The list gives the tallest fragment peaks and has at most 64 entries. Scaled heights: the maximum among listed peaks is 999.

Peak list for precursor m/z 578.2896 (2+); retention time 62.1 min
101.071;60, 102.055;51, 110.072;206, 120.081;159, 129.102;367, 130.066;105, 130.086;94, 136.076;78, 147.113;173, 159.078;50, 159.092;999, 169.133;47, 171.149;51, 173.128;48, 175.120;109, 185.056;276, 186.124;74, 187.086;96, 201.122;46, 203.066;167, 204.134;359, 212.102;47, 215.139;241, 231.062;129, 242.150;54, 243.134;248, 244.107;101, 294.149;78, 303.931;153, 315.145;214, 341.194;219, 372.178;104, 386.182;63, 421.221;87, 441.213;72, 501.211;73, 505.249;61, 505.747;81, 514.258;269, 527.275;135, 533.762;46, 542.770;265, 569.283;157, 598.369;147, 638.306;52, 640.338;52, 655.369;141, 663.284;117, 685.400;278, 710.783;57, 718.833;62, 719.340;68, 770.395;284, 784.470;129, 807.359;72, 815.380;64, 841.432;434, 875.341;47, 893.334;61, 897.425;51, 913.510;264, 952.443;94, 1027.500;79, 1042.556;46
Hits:
- AGWADKWHGK	0.99
Modifications: none
Calculated mass: 1154.5621 Da
Precursor error: +2.2 ppm
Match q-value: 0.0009
Protein's organism: Mus musculus
Observed mass: 1154.565 Da
Order taken from the database: none
Annotation:
159.092,imm W
841.432,y7
129.102,y1-H2O
204.134,y2
770.395,y6
514.258,y8(2+)
542.770,y9(2+)
341.194,y3
315.145,b3
110.072,imm H
147.113,y1
569.283,prec-H2O(2+)
655.369,y5
527.275,y4
244.107,internal-GW
130.086,y1-NH3
952.443,b8
421.221,y7(2+)
505.747,y8-NH3(2+)
186.124,y2-H2O
501.211,b5
815.380,b7
386.182,b4
505.249,y8-H2O(2+)
101.071,a2
533.762,y9-H2O(2+)

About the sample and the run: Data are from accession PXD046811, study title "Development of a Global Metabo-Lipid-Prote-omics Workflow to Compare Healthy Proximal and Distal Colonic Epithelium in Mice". The sample was taken from Mus musculus. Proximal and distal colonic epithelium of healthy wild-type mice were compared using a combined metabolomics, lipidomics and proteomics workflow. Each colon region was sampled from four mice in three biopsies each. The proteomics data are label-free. Digested with trypsin. Peptides were fragmented with HCD and the spectra were recorded on Q Exactive HF-X.